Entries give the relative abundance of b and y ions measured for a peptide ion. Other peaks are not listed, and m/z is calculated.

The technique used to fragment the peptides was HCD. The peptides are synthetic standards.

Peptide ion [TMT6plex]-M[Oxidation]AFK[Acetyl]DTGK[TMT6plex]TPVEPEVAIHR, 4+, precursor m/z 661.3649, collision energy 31
<peaks>
175.119=12 [y1]
298.187=8 [y5^2]
312.178=11 [y2]
377.206=7 [b1]
383.212=14 [b4^2]
411.235=79 [y7^2]
425.262=13 [y3]
440.725=7 [b5^2]
448.243=8 [b2]
491.249=8 [b6^2]
496.299=39 [y4]
499.611=8 [b9^3]
595.367=28 [y5]
698.389=24 [b8^2]
724.410=21 [y6]
732.406=10 [y17^3]
748.913=75 [b9^2]
765.417=14 [b4]
821.463=100 [y7]
823.447=10 [b18^3]
831.480=9 [y13^2]
846.973=27 [b11^2]
911.495=62 [b12^2]
939.518=14 [y15^2]
950.505=18 [y8]
1024.542=11 [b14^2]
1146.627=12 [y10]
</peaks>

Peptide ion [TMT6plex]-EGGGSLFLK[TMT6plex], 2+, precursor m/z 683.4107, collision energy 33
<peaks>
359.213=66 [b1]
376.276=100 [y1]
416.234=16 [b2]
473.256=9 [b3]
489.360=52 [y2]
530.277=17 [b4]
617.309=35 [b5]
636.428=49 [y3]
730.393=54 [b6]
749.512=17 [y4]
836.544=13 [y5]
877.462=68 [b7]
893.566=12 [y6]
950.587=17 [y7]
990.546=58 [b8]
1007.609=75 [y8]
</peaks>

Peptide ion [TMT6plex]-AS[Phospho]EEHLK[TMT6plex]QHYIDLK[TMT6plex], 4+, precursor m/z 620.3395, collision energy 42
<peaks>
301.207=12 [b1]
376.276=62 [y1]
432.179=13 [b5^2]
445.235=4 [b7^3]
487.922=8 [b8^3]
488.721=2 [b6^2]
489.360=100 [y2]
509.300=4 [y6^2]
533.608=6 [b9^3]
604.387=81 [y3]
667.349=5 [b7^2]
717.471=55 [y4]
726.291=9 [b4]
731.379=7 [b8^2]
751.958=8 [y8^2]
808.500=3 [y9^2]
880.534=27 [y5]
1017.593=6 [y6]
</peaks>

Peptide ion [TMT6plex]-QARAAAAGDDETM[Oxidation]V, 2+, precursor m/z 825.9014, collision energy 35
<peaks>
118.086=1 [y1]
265.122=17 [y2]
358.229=7 [b1]
366.169=6 [y3]
429.266=2 [b2]
435.261=4 [b7^2]
463.772=3 [b8^2]
521.286=55 [b9^2]
578.799=100 [b10^2]
585.367=4 [b3]
643.320=50 [b11^2]
693.844=42 [b12^2]
727.441=3 [b5]
767.362=12 [b13^2]
798.478=5 [b6]
869.515=4 [b7]
926.537=3 [b8]
1041.564=7 [b9]
1156.591=19 [b10]
1285.633=11 [b11]
1386.681=4 [b12]
</peaks>

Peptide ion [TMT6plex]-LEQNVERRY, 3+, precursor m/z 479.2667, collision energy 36
<peaks>
182.081=4 [y1]
247.645=29 [y3^2]
338.182=10 [y2]
343.254=60 [b1]
361.701=3 [y5^2]
472.297=100 [b2]
482.752=26 [y7^2]
494.283=9 [y3]
547.273=17 [y8^2]
549.809=16 [b7^2]
600.355=60 [b3]
623.326=5 [y4]
714.398=50 [b4]
813.467=8 [b5]
942.509=18 [b6]
</peaks>

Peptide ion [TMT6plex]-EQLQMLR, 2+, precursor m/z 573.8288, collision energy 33
<peaks>
175.119=100 [y1]
288.203=4 [y2]
359.213=17 [b1]
419.243=5 [y3]
487.271=23 [b2]
547.302=4 [y4]
600.355=19 [b3]
660.386=6 [y5]
728.414=39 [b4]
788.445=15 [y6]
859.455=29 [b5]
972.539=12 [b6]
</peaks>

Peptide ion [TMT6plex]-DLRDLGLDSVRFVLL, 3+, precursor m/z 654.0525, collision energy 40
<peaks>
132.102=15 [y1]
245.186=23 [y2]
307.695=23 [b3^2]
345.197=97 [b1]
365.208=72 [b4^2]
458.281=12 [b2]
506.803=13 [b7^2]
564.317=100 [b8^2]
607.833=47 [b9^2]
657.367=10 [b10^2]
751.938=24 [y13^2]
808.480=74 [y14^2]
833.524=64 [y7]
948.551=25 [y8]
1118.657=27 [y10]
1231.741=22 [y11]
</peaks>

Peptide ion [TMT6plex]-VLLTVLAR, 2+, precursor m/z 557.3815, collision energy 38
<peaks>
175.119=100 [y1]
246.156=7 [y2]
329.239=57 [b1]
359.240=5 [y3]
442.323=30 [b2]
458.309=5 [y4]
555.407=28 [b3]
559.356=16 [y5]
656.454=43 [b4]
672.440=19 [y6]
755.523=45 [b5]
785.524=46 [y7]
868.607=20 [b6]
939.644=10 [b7]
</peaks>

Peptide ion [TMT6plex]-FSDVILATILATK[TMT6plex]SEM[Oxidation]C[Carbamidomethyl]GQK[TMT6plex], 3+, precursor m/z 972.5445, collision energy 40
<peaks>
376.276=41 [y1]
377.239=16 [b1]
464.271=7 [b2]
504.334=5 [y2]
561.356=18 [y3]
579.298=100 [b3]
678.366=57 [b4]
721.386=14 [y4]
791.450=60 [b5]
904.534=28 [b6]
916.568=7 [b13^2]
975.571=24 [b7]
1024.606=3 [b15^2]
1076.619=15 [b8]
1189.703=4 [b9]
1302.787=6 [b10]
</peaks>